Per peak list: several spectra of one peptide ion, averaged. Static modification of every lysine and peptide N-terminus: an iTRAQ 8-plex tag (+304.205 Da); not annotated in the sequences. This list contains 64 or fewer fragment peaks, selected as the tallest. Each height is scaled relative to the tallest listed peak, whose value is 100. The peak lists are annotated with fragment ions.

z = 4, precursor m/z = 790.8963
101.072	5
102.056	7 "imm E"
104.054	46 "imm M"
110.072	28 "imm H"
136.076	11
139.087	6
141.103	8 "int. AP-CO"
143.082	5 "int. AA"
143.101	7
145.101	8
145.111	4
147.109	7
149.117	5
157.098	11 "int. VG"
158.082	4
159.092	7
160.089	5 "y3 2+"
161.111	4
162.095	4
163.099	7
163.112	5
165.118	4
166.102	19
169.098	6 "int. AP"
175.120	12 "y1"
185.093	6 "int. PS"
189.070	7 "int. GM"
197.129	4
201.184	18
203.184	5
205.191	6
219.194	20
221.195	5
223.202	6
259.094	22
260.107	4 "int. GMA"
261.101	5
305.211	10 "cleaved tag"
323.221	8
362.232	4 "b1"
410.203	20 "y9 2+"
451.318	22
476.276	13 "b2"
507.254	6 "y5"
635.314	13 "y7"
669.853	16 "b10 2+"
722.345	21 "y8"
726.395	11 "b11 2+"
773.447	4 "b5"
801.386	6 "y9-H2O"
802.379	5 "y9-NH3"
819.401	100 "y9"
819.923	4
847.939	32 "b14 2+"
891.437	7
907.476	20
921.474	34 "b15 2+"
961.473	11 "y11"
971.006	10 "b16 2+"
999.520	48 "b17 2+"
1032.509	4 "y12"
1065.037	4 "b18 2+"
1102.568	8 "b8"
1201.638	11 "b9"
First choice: GNPTVEAEVHLEGGFVGMAAAPSGASTGSR
Conf.: 99%
Modifications: only the fixed ones | Backbone bonds with an ion: 19 of 29 | Order not shown by the fragments: P3-V5, E6-E8, E12-G14, G24-A25, S26-T27, G28-S29

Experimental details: This one is from Escherichia coli. Fragmentation: HCD.